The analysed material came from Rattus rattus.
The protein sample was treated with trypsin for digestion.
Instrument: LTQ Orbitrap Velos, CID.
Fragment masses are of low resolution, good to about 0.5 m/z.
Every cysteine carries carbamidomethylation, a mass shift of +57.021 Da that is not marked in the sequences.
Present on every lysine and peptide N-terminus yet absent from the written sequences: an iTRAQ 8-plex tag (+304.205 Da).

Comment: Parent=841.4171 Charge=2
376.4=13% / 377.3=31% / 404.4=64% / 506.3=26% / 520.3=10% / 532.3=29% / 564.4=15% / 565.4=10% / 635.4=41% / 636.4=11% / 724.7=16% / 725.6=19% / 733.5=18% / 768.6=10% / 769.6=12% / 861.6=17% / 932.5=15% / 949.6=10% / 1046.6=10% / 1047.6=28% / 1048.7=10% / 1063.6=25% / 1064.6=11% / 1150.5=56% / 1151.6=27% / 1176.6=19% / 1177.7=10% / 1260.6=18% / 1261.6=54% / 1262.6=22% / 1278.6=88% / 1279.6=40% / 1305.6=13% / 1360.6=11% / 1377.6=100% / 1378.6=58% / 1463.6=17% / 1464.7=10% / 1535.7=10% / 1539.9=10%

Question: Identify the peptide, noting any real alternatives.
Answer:
#1 VQSNQGEEETTR (confident, 99%)

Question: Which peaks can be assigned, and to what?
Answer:
ion	m/z
a1	376.4
y3	377.3
b1	404.4
y4	506.3
b2 or y9^2+	532.3
y5	635.4
y5 13C	636.4
b4	733.5
b5	861.6
y8-NH3	932.5
y8	949.6
b7	1047.6
b7 13C	1048.7
y9	1063.6
y9 13C	1064.6
y10	1150.5
y10 13C	1151.6
b8	1176.6
b8 13C	1177.7
y11-H2O	1260.6
y11-NH3	1261.6
y11-NH3 13C	1262.6
y11	1278.6
y11 13C	1279.6
b9	1305.6

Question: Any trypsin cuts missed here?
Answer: None present.